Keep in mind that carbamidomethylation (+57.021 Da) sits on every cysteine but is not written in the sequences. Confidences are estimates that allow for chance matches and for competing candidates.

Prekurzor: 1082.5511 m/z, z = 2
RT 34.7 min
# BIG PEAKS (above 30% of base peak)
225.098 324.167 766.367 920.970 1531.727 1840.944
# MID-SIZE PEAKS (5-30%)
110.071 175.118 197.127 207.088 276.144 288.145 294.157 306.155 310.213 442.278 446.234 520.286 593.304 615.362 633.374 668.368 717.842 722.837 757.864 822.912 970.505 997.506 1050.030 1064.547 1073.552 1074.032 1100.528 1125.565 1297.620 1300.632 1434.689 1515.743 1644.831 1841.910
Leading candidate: HSVPVLPHGDQQYLFSPSR, 99%
Mods: none
Elemental formula: C98H146N28O28
Precursor mass error: +0.7 ppm
Precursor neutral mass: 2163.088 Da
Order not shown by the fragments: H1-S2, P4-V5, G9-D10, Q12-L14, S16-S18
Assignments: {"175.118": "y1", "446.234": "y4", "593.304": "y5", "997.506": "y8", "1125.565": "y9", "1297.620": "y11", "1434.689": "y12", "717.842": "y12 2+", "1531.727": "y13", "766.367": "y13 2+", "1644.831": "y14", "822.912": "y14 2+", "1840.944": "y16", "920.970": "y16 2+", "970.505": "y17 2+", "225.098": "b2", "324.167": "b3", "520.286": "b5", "633.374": "b6", "757.864": "y13-NH3 2+", "207.088": "b2-H2O", "306.155": "b3-H2O", "615.362": "b6-H2O", "1073.552": "precursor-H2O 2+", "1074.032": "precursor-NH3 2+", "197.127": "int VP", "310.213": "int PVL", "110.071": "immonium H"}

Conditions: Fragmentation by HCD. Sample: chemically synthesised peptides.